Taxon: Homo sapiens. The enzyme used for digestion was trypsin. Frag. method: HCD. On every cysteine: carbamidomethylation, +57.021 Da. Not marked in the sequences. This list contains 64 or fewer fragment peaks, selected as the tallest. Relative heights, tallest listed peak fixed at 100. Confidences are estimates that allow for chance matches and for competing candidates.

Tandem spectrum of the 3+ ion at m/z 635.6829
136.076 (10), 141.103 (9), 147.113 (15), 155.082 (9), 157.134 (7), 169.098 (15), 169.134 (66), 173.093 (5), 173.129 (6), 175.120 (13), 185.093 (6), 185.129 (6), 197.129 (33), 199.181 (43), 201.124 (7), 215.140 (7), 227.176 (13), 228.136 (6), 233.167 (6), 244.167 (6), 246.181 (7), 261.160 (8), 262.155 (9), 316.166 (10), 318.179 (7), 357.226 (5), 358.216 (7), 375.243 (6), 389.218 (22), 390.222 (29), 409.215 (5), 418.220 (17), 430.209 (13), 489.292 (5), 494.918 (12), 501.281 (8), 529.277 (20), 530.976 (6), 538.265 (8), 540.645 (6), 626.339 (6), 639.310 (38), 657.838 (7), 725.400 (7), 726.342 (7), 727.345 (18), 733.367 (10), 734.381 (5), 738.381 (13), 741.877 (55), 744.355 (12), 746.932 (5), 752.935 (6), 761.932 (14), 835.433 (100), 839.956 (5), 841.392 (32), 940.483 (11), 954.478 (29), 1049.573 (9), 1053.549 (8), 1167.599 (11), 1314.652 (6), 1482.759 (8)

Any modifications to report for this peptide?
No, none.

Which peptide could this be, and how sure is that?
1. ILPVPAFNVINGGSHAGNK 0.99

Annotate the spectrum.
{"y1+": 147.113, "y2+": 261.160, "y3+": 318.179, "y4+": 389.218, "y8+": 727.345, "y9+": 841.392, "y10+": 954.478, "y11+": 1053.549, "y12+": 1167.599, "y13+": 1314.652, "y13++": 657.838, "y15+": 1482.759, "y15++": 741.877, "b2+": 227.176, "y15-NH3++": 733.367, "a2+": 199.181, "internal-PAF": 316.166, "internal-PAFN": 430.209, "internal-PAFNV": 529.277}

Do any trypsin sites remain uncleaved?
There are none.

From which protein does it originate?
Gamma-enolase (ENO2, P09104), residues 144 to 162 (not unique: other genes encoding it, 2).